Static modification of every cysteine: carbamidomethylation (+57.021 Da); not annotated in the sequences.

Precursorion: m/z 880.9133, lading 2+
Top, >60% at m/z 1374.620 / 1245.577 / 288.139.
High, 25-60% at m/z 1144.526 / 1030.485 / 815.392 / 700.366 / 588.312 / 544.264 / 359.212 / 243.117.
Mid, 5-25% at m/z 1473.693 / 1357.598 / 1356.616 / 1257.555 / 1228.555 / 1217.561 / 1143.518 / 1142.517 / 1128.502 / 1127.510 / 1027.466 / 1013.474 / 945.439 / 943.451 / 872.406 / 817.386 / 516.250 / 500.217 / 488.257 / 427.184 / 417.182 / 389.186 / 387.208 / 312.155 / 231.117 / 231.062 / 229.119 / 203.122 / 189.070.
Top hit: VGMVETNSQDRPVDDV (99%)
Molecular formula: C71H117N21O29S | Explained intensity: 82% | Bond coverage: 9 of 15 | Organism: Homo sapiens | Order taken from the database: V1-M3, P12-V16
Ions assigned: int(GM) (189.070), int(MV-CO) (203.122), int(VE) (229.119), int(DD) (231.062), int(MV) (231.117), b3 (288.139), int(PVD) (312.155), a4 (359.212), b4 (387.208), int(GMVE) (417.182), int(PVDD) (427.184), a5 (488.257), b5 (516.250), y5 (544.264), y6 (700.366), y7 (815.392), precursor-NH3²⁺ (872.406), y8 (943.451), y9 (1030.485), y10-NH3 (1127.510), y10 (1144.526), b11 (1217.561), y11-NH3 (1228.555), y11 (1245.577), y12-H2O (1356.616), y12-NH3 (1357.598), y12 (1374.620), y13 (1473.693)

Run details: The sample material stems from Homo sapiens. Peptides were fragmented with HCD.